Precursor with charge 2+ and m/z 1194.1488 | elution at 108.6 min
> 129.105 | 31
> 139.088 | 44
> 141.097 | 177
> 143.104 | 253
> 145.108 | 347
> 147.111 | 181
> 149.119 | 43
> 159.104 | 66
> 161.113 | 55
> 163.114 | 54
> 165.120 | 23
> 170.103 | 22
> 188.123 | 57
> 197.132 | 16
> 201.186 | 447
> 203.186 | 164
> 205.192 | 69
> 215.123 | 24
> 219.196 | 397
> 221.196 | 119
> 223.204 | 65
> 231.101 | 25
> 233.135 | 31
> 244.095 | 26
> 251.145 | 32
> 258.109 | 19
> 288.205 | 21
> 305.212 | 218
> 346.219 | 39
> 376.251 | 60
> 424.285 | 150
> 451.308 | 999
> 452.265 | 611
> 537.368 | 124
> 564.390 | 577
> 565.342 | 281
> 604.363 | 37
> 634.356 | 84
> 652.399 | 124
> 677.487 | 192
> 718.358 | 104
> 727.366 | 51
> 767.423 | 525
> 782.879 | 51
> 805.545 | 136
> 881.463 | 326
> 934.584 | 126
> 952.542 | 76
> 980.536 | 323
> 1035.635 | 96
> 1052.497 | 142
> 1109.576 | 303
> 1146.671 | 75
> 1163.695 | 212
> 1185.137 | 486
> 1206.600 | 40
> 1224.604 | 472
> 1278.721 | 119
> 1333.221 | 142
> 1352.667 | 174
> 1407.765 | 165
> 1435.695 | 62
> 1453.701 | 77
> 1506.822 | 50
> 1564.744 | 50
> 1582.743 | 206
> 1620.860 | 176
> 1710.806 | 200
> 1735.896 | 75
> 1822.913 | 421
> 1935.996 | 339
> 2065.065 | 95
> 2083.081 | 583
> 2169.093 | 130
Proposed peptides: {"[iTRAQ8plex]-FISDNVEDQTEQLLK[iTRAQ8plex]": "50%", "[iTRAQ8plex]-FLSDNVEDQTEQLLK[iTRAQ8plex]": "50%"}
The sequence fits with Ile and with Leu.
Ions assigned (top candidate):
767.423	b4
1185.137	precursor-H2O 2+
1224.604	b8
1822.913	y13
1935.996	y14
881.463	b5
980.536	b6
1109.576	b7
305.212	whole tag
1163.695	y7
1582.743	b11
1710.806	b12
677.487	y3
1620.860	y11
1352.667	b9
1407.765	y9
424.285	a1
805.545	y4
934.584	y5
652.399	b3
537.368	a2
1278.721	y8
1035.635	y6
1453.701	b10
952.542	a6
1735.896	y12
1146.671	y7-NH3
1435.695	b10-H2O
1564.744	b11-H2O
1506.822	y10
1206.600	b8-H2O
258.109	internal-EQ

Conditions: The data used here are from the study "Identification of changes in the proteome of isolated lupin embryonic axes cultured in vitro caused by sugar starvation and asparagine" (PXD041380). The study's record names Lupinus albus and Lupinus mutabilis. Sample conditions: material: embryonic axes; time: 96 h in vitro culture; medium: Heller medium. The digesting enzyme was trypsin. Measurements were performed with Q Exactive as the instrument.